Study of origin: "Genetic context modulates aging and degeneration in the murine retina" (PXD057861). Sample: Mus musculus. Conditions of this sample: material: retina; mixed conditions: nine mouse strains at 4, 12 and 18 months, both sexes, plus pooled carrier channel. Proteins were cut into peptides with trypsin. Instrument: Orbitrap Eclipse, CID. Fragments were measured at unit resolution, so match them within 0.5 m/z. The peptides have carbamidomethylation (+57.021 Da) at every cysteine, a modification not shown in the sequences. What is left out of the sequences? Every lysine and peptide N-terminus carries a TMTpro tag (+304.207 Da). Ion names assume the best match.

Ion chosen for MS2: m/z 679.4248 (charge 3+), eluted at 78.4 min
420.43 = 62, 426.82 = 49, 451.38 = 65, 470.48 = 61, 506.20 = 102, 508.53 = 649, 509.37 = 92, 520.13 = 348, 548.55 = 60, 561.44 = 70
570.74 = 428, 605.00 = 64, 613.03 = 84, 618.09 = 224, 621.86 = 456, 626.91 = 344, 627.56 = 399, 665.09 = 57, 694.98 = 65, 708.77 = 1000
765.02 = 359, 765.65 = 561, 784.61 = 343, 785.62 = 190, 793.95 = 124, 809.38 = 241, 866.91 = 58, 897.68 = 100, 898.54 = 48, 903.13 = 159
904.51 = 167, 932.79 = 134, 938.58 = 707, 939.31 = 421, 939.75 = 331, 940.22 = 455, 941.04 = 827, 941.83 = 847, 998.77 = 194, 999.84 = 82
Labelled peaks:
451.38	y1 +K
508.53	y2 +G
784.61	y4 +YL
897.68	y5 +I
998.77	y6 +T
809.38	y9^2+ +KSV
420.43	b1 +D
426.82	b2^2+ +K
470.48	b3^2+ +S
520.13	b4^2+ +V
570.74	b5^2+ +T
626.91	b6^2+ +I
708.77	b7^2+ +Y
765.02	b8^2+ +L
793.95	b9^2+ +G
561.44	b5-H2O^2+
618.09	b6-H2O^2+
509.37	y2 13C
785.62	y4 13C
898.54	y5 13C
999.84	y6 13C
Leading candidate: DKSVTIYLGK
Est. probability: 0.99
Modified residues: only the fixed ones; Elemental formula: C75[13C]21H161N15[15N]6O25; Backbone bonds with an ion: 9 of 9; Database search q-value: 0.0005; Species: Mus musculus; Measured neutral mass: 2035.253 Da; Residues the ladder does not order: none